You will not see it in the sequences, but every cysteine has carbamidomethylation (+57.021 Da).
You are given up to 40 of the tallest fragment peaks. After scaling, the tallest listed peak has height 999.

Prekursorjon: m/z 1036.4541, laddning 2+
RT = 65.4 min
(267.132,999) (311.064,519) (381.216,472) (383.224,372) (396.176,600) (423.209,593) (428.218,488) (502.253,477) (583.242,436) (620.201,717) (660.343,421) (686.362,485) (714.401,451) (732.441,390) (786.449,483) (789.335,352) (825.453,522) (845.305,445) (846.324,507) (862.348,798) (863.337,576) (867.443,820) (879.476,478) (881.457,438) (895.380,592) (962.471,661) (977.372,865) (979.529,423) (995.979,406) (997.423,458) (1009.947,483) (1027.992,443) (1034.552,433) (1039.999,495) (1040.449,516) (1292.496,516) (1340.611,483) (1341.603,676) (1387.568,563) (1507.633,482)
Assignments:
267.13 → y2
396.18 → y3
867.44 → y8
862.35 → b8
977.37 → b9
1292.50 → b12
845.31 → b8-NH3
1387.57 → b13-H2O
Hits: {"DTDSNSIEDPMSITGLETF": "high"}
Modifications: none
Elemental formula: C86H134N20O37S
Precursor mass error: -0.1 ppm
Explained intensity: 26%
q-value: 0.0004

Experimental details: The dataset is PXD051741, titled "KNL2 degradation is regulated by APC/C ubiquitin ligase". Organism(s): Arabidopsis thaliana. Recorded for this sample: extract: IgG bead affinity purification, in-gel tryptic digest. The protein sample was treated with trypsin for digestion. The experiment used maXis as its mass spectrometer.